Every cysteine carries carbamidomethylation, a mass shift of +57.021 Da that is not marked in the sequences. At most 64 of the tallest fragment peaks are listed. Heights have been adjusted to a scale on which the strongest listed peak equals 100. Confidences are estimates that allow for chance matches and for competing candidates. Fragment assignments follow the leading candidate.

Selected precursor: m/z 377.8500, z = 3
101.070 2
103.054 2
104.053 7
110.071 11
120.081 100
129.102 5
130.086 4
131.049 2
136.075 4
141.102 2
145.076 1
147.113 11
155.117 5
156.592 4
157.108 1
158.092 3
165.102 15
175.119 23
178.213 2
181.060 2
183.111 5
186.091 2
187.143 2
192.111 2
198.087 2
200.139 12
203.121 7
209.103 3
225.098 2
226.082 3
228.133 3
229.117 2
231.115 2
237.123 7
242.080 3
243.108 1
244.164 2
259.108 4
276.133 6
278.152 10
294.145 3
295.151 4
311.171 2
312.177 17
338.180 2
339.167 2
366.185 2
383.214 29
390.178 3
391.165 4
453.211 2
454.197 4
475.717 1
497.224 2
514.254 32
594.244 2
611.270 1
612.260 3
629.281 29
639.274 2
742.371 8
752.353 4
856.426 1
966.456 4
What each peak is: 175.119 [y(1) +R], 312.177 [y(2) +H], 156.592 [y(2) 2+], 383.214 [y(3) +A], 192.111 [y(3) 2+], 514.254 [y(4) +M], 629.281 [y(5) +D], 742.371 [y(6) +L], 276.133 [b(2) +FQ], 390.178 [b(3) +N], 157.108 [y(1)-H2O], 158.092 [y(1)-NH3], 295.151 [y(2)-NH3], 366.185 [y(3)-NH3], 497.224 [y(4)-NH3], 611.270 [y(5)-H2O], 612.260 [y(5)-NH3], 966.456 [y(8)-H2O], 259.108 [b(2)-NH3], 200.139 [int NL-CO], 209.103 [int AH], 228.133 [int NL], 229.117 [int LD], 243.108 [int QN], 101.070 [imm(Q)], 104.053 [imm(M)], 110.071 [imm(H)], 120.081 [imm(F)]
Peptide: FQNLDMAHR - very strong, 99%
Monoisotopic mass: 1130.5291 Da
Stretches of unproven order: F1-Q2

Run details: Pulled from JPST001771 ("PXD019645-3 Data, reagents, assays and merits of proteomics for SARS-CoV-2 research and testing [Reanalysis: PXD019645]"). The sample: material: cells. The enzyme used for digestion was trypsin. The instrument was Orbitrap Fusion Lumos.